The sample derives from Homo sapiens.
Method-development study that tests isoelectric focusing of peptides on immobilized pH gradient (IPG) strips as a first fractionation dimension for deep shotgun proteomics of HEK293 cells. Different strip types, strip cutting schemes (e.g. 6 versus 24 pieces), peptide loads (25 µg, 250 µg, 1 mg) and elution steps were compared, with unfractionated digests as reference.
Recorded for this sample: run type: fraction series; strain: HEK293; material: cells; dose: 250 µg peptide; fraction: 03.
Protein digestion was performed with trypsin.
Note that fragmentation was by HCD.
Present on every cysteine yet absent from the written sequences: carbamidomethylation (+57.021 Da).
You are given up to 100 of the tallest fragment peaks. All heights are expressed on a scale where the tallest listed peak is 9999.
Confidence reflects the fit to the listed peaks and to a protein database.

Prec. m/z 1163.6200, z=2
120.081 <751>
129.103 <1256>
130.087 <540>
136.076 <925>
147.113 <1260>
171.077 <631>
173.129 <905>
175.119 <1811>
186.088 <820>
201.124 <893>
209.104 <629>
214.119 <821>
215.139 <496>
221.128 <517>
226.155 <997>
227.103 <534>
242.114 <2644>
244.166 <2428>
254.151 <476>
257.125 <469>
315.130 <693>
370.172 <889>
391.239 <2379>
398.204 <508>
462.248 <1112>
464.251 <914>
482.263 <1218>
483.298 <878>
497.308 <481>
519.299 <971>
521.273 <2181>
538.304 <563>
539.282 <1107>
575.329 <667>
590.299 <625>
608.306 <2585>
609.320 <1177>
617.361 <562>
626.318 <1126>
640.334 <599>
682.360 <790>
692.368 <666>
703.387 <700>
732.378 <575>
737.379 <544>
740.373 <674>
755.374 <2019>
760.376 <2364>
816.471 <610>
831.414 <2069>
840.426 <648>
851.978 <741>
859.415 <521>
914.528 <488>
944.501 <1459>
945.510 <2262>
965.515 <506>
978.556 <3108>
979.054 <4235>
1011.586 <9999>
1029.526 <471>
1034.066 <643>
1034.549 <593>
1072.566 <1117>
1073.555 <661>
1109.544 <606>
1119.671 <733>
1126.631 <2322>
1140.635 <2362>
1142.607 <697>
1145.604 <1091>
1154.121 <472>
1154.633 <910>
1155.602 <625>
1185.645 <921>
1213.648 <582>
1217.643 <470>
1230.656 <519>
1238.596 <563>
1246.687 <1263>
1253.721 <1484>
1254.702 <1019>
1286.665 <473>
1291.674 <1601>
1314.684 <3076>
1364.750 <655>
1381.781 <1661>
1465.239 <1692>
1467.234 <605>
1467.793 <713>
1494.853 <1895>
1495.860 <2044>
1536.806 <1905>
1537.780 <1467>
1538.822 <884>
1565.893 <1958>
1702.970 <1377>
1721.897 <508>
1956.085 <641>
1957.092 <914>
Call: (carb)-AGAQPGVHALQLEPPTVVETLR
Certainty: probable, 90%
Modified residues: carbamylation on the N-terminus | Elemental formula: C102H168N30O32 | Matched intensity: 34% | Residues the ladder does not order: A1-Q4, P5-V7, P15-V17, V18-L21
Peak identities:
m/z 175.119: y1
m/z 254.151: internal-PGV
m/z 257.125: internal-GAQ
m/z 462.248: internal-PGVHA
m/z 575.329: internal-PGVHAL
m/z 617.361: y5
m/z 851.978: y15 2+
m/z 914.528: y8
m/z 978.556: y18 2+
m/z 979.054: y18 2+ iso1
m/z 1011.586: y9
m/z 1034.066: y19-NH3 2+
m/z 1073.555: b11
m/z 1140.635: y10
m/z 1154.633: prec-H2O 2+
m/z 1253.721: y11
m/z 1364.750: y12-NH3
m/z 1381.781: y12
m/z 1494.853: y13
m/z 1495.860: y13 iso1
m/z 1565.893: y14
m/z 1702.970: y15
m/z 1956.085: y18
m/z 1957.092: y18 iso1